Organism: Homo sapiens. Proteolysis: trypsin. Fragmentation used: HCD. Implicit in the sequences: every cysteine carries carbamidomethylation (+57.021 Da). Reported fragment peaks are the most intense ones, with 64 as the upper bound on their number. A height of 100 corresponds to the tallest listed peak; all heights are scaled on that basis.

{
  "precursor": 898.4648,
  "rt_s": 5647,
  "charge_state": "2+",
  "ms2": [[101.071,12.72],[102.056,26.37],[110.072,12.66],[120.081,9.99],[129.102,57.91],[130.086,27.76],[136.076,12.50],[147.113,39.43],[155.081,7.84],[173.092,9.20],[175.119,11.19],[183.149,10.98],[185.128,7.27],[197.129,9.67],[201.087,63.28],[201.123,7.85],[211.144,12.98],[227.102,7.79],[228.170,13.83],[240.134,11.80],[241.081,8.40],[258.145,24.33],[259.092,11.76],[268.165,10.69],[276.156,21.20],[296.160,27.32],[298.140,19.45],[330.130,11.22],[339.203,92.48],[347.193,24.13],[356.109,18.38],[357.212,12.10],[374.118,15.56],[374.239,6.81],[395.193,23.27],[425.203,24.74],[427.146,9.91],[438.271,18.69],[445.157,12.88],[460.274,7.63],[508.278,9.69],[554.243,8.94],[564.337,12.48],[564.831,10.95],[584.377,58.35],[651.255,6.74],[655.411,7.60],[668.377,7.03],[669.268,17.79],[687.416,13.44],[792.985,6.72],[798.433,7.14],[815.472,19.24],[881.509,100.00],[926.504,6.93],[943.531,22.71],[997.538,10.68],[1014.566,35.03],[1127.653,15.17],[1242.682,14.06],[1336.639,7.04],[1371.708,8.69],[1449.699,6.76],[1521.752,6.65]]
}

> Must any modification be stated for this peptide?
Yes: cyclisation to pyroglutamate on the N-terminus.

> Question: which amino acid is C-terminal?
Lysine, i.e. K.

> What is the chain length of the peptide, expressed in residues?
It contains 16 residues.

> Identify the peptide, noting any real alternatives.
1. (pyro)-QLAEEDLAQQRALAEK (high, 99%)

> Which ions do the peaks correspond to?
101.071 = Q immonium; 102.056 = E immonium; 129.102 = y1-H2O; 130.086 = y1-NH3; 147.113 = y1; 197.129 = a2; 258.145 = y2-H2O; 268.165 = a3; 276.156 = y2; 296.160 = b3; 330.130 = int. AEE; 347.193 = y3; 356.109 = int. EED-H2O; 374.118 = int. EED; 425.203 = b4; 445.157 = int. AEED; 460.274 = y4; 554.243 = b5; 564.337 = y10^2; 651.255 = b6-H2O; 669.268 = b6; 687.416 = y6; 815.472 = y7; 926.504 = y8-NH3; 943.531 = y8; 997.538 = y9-NH3; 1014.566 = y9; 1127.653 = y10; 1242.682 = y11; 1336.639 = b12; 1371.708 = y12